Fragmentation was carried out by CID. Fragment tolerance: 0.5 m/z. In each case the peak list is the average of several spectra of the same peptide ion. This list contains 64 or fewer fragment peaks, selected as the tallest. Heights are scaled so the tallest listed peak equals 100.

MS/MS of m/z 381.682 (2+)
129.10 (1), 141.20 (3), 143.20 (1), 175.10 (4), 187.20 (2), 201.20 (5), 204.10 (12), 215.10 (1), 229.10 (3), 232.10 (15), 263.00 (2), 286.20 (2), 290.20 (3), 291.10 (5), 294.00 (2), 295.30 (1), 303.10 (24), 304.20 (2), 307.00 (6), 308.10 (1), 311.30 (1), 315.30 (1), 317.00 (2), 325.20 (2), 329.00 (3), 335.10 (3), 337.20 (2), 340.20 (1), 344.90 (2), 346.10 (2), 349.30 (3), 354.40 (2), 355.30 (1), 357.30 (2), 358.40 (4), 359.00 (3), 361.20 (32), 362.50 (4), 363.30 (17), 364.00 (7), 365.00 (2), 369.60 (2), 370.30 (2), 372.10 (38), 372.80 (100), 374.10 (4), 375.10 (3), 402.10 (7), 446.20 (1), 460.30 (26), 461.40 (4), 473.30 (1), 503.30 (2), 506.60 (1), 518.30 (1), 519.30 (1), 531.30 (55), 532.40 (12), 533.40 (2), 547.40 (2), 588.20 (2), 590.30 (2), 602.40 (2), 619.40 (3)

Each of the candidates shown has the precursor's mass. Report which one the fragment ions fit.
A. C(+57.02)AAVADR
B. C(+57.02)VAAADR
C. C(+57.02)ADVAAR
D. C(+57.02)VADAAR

A

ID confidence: confident
Assigned peaks:
175.10	y1
290.20	y2
361.20	y3
460.30	y4
531.30	y5
232.10	b2
303.10	b3
402.10	b4
588.20	b6
204.10	a2
372.80	precursor-H2O++
461.40	y4 isotope
532.40	y5 isotope